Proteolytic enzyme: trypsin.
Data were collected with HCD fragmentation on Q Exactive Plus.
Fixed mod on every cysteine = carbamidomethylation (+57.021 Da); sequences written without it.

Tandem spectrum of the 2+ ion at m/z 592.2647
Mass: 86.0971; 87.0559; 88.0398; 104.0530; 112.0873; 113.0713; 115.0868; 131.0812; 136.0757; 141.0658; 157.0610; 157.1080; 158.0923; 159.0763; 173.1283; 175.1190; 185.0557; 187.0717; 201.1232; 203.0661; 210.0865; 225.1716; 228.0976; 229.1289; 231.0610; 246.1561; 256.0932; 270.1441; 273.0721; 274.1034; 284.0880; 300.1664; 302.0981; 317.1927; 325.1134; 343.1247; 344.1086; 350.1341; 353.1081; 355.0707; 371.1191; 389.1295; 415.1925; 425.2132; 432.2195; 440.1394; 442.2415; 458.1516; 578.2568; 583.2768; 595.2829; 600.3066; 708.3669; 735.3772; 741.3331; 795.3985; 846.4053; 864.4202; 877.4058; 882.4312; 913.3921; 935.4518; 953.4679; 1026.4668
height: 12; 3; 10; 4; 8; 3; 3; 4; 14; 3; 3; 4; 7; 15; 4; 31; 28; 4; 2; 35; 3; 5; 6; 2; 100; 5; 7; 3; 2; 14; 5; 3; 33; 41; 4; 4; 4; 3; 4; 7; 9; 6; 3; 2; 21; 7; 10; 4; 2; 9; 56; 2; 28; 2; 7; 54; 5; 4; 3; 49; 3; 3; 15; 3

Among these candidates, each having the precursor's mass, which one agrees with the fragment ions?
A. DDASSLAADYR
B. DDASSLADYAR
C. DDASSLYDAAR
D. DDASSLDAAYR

C: DDASSLYDAAR.

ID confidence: near certain
Fragment annotation:
175.1190,y_1
246.1561,y_2
317.1927,y_3
432.2195,y_4
595.2829,y_5
708.3669,y_6
795.3985,y_7
882.4312,y_8
953.4679,y_9
231.0610,b_2
302.0981,b_3
389.1295,b_4
157.1080,y_1-H2O
158.0923,y_1-NH3
229.1289,y_2-NH3
300.1664,y_3-NH3
415.1925,y_4-NH3
578.2568,y_5-NH3
864.4202,y_8-H2O
935.4518,y_9-H2O
284.0880,b_3-H2O
371.1191,b_4-H2O
458.1516,b_5-H2O
88.0398,a_1
203.0661,a_2
274.1034,a_3
131.0812,int. AS-CO
141.0658,int. AS-H2O
159.0763,int. AS
173.1283,int. SL-CO
187.0717,int. DA
201.1232,int. SL
350.1341,int. YDA
86.0971,immonium L/I
112.0873,immonium R-NH3
136.0757,immonium Y